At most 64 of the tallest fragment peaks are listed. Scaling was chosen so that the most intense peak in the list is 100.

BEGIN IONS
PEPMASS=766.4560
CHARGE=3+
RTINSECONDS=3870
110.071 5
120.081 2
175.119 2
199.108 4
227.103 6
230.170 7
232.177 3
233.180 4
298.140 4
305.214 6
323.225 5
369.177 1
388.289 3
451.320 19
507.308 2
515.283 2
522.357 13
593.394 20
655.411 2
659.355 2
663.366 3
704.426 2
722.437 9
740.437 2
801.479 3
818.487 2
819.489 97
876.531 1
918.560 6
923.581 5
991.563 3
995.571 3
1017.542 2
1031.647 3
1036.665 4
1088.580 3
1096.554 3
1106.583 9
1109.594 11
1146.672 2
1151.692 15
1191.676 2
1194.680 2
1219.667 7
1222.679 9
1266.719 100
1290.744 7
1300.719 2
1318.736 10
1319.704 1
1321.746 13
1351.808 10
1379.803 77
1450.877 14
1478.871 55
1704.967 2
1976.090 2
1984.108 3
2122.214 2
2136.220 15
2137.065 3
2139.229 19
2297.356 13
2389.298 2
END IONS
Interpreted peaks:
- b6, 1266.719
- y5, 819.489
- b7, 1379.803
- b8, 1478.871
- y3, 593.394
- y1, 451.320
- b5, 1151.692
- a8, 1450.877
- y2, 522.357
- precursor, 2297.356
- a7, 1351.808
- y4, 722.437
- y6, 918.560
- internal PE, 227.103
- cleaved tag, 305.214
- b3, 923.581
- internal PE-CO, 199.108
- b4, 1036.665
- internal PEA, 298.140
- y7, 1031.647
- y5-H2O, 801.479
- y8, 1146.672
- b10, 1704.967
- y4-H2O, 704.426
- internal PEAA, 369.177
Candidate: [TMTpro]-GK[TMTpro]ELDDLVPEAAK[TMTpro] (99%)
Modified residues: a TMTpro tag on the N-terminus, a TMTpro tag on K2 and a TMTpro tag on K13 | Chemical formula: C84[13C]21H176N18[15N]6O31 | Explained intensity: 73% | Bonds covered: 10 of 12 | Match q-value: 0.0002 | Source protein: SWI/SNF related, matrix associated, actin dependent regulator of chromatin, subfamily c, member 2 (Smarcc2, D4A510) | Taxon: Rattus norvegicus | Order not shown by the fragments: G1-E3

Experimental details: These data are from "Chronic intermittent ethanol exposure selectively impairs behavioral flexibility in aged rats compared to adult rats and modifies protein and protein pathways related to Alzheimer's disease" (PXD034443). The biological source of the sample is Rattus norvegicus. Recorded for this sample: material: hippocampus; time: aged (70 weeks old at start); tmt mix: ethanol gavage and water gavage rats; fraction: 24. Protein digestion was performed with trypsin. Acquisition instrument: Q Exactive HF.